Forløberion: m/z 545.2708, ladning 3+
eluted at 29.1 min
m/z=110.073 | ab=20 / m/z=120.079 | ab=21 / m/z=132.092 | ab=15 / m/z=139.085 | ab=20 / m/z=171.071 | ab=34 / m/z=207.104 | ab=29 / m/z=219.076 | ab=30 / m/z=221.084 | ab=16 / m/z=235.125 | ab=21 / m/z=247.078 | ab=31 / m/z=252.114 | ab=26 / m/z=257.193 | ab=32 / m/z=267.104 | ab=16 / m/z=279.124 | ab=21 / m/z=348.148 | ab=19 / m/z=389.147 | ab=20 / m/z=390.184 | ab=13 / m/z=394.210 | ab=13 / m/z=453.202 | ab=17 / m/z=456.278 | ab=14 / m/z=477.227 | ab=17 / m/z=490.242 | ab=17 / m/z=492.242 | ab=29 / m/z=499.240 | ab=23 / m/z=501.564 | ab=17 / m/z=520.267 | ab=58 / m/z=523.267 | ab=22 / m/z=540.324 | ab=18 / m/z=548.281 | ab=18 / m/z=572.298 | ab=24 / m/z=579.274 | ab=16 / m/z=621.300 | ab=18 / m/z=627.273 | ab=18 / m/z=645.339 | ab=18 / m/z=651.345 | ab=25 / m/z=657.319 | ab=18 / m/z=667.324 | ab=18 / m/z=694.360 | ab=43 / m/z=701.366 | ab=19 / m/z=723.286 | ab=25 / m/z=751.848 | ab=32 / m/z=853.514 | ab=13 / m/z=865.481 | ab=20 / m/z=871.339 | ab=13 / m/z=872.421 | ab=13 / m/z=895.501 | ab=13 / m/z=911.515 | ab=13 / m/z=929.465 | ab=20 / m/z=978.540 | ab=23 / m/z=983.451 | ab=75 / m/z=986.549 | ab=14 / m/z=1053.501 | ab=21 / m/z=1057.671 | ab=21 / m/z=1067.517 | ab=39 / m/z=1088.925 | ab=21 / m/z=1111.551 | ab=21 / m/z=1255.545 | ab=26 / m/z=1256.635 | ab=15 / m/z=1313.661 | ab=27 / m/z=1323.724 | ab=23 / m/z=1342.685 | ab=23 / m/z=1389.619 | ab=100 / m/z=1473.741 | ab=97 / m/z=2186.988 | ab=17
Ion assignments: 523.267 [y4], 651.345 [y5 +K], 911.515 [y7 +FI], 456.278 [y7^2], 520.267 [y8^2 +Q], 694.360 [y11^2 +PHN], 247.078 [b2 +DM], 723.286 [b6], 983.451 [b8 +FI], 492.242 [b8^2], 1111.551 [b9 +K], 1389.619 [b11 +MM(+15.99)], 751.848 [b12^2 +I], 1323.724 [y11-CH4SO], 219.076 [a2], 390.184 [NQF internal], 477.227 [PHNQ internal], 110.073 [immonium H], 120.079 [immonium F]
Best match: DMPHNQFIKMM(+15.99)II - uncertain, 55% / DMPHNQFIKM(+15.99)MII - uncertain, 40%
The fragments leave the site open.
Species: Homo sapiens
Observed mass: 1632.791 Da

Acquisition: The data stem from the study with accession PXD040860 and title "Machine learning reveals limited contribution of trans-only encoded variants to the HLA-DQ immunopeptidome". Sample: Homo sapiens. The peptides went into the measurement without being digested by a protease. Acquired on TripleTOF 5600.